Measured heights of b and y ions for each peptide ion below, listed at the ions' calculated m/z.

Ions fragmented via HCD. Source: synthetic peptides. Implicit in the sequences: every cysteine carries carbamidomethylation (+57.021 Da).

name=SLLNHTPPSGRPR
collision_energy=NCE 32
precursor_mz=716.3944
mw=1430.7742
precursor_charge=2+
m/z|Relative intensity|Ion
175.119|138|y1
201.123|97|b2
272.172|123|y2
434.243|59|y8^2+
502.773|83|y9^2+
559.794|165|y10^2+
565.309|238|b5
616.336|114|y11^2+
629.339|83|b12^2+
666.357|392|b6
766.432|1000|y7
867.480|155|y8
1160.617|78|b11

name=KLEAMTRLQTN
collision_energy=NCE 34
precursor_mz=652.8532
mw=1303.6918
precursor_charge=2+
m/z|Relative intensity|Ion
133.061|179|y1
234.108|132|y2
242.186|205|b2
362.167|25|y3
371.229|146|b3
415.731|16|b7^2+
432.224|12|y7^2+
442.266|65|b4
472.273|15|b8^2+
475.251|10|y4
536.303|106|b9^2+
573.307|106|b5
586.826|70|b10^2+
631.352|70|y5
674.354|27|b6
732.400|223|y6
863.440|288|y7
934.477|570|y8
1063.520|1000|y9
1071.598|70|b9
1176.604|526|y10

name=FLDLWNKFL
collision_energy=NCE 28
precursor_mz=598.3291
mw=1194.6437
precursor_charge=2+
m/z|Relative intensity|Ion
132.102|243|y1
261.158|599|y4^2+
261.160|599|b2
279.170|242|y2
376.187|1000|b3
407.265|266|y3
410.739|14|y6^2+
459.248|28|b7^2+
489.271|138|b4
521.308|308|y4
524.795|15|y8^2+
532.782|28|b8^2+
675.350|142|b5
707.388|501|y5
789.393|98|b6
820.472|235|y6
917.488|229|b7
935.499|970|y7
1048.583|156|y8
1064.556|256|b8

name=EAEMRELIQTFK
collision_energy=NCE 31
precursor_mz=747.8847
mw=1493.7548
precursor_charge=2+
m/z|Relative intensity|Ion
147.113|875|y1
201.087|85|b2
294.181|1000|y2
330.130|106|b3
395.229|707|y3
430.203|93|b7^2+
486.745|64|b8^2+
523.287|362|y4
550.774|64|b9^2+
583.324|269|y9^2+
601.298|151|b10^2+
617.271|72|b5
636.372|87|y5
647.845|112|y10^2+
683.363|176|y11^2+
746.314|125|b6
749.456|69|y6
859.398|459|b7
878.498|69|y7
972.482|926|b8
1100.541|679|b9
1201.588|614|b10
1348.657|402|b11

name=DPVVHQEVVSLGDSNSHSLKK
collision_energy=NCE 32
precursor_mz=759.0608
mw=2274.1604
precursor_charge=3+
m/z|Relative intensity|Ion
147.113|393|y1
213.087|167|b2
275.208|83|y2
312.155|574|b3
403.196|204|b7^2+
411.224|112|b4
450.749|169|y8^2+
452.730|228|b8^2+
475.324|132|y4
502.264|111|b9^2+
536.773|299|y10^2+
545.780|100|b10^2+
548.283|121|b5
593.315|269|y11^2+
612.383|98|y5
636.831|188|y12^2+
676.341|99|b6
699.415|104|y6
805.384|333|b7
864.450|171|y16^2+
900.490|285|y8
904.452|460|b8
932.979|374|y17^2+
944.445|113|b18^2+
982.513|150|y18^2+
1003.521|288|b9
1015.517|169|y9
1072.538|1000|y10
1090.553|97|b10
1185.622|233|y11
1272.654|369|y12
1371.723|167|y13

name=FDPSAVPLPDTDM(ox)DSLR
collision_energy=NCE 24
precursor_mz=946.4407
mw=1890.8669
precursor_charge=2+
m/z|Relative intensity|Ion
175.119|4|y1
263.103|6|b2
288.203|1|y2
360.155|5|b3
375.235|11|y3
447.187|8|b4
518.225|129|b5
533.229|27|y9^2+
589.772|3|y10^2+
617.293|593|b6
637.297|11|y5
638.298|66|y11^2+
687.832|51|y12^2+
714.346|11|b7
752.324|2|y6
815.393|196|y15^2+
827.430|41|b8
853.372|18|y7
872.907|2|y16^2+
968.399|3|y8
1065.452|128|y9
1178.536|15|y10
1275.589|1000|y11
1374.657|61|y12
1445.694|13|y13
1532.726|4|y14
1629.779|3|y15

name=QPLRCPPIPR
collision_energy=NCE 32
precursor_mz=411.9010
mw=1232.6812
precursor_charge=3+
m/z|Relative intensity|Ion
136.589|8|y2^2+
175.119|362|y1
241.658|31|y4^2+
248.156|8|b4^2+
272.172|582|y2
290.184|125|y5^2+
370.200|12|y6^2+
385.256|124|y3
448.250|146|y7^2+
482.309|1000|y4
495.304|112|b4
504.792|238|y8^2+
530.292|18|b9^2+
553.319|210|y9^2+
579.361|356|y5
739.392|75|y6

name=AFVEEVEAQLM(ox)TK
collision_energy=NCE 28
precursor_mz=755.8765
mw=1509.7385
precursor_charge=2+
m/z|Relative intensity|Ion
147.113|270|y1
219.113|1000|b2
248.160|129|y2
318.181|381|b3
395.196|262|y3
447.224|220|b4
508.280|267|y4
576.266|338|b5
636.339|315|y5
675.335|197|b6
707.376|564|y6
836.418|802|y7
935.487|717|y8
1064.529|521|y9
1193.572|631|y10
1292.640|208|y11

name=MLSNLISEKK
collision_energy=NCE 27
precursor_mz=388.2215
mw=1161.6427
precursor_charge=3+
m/z|Relative intensity|Ion
138.108|9|y2^2+
147.113|123|y1
245.132|132|b2
246.145|45|y4^2+
275.208|284|y2
302.687|31|y5^2+
332.164|28|b3
359.229|16|y6^2+
404.250|66|y3
416.250|56|y7^2+
446.207|157|b4
459.766|319|y8^2+
491.282|1000|y4
516.308|245|y9^2+
559.291|180|b5
604.366|374|y5
717.451|171|y6
831.493|89|y7
918.525|99|y8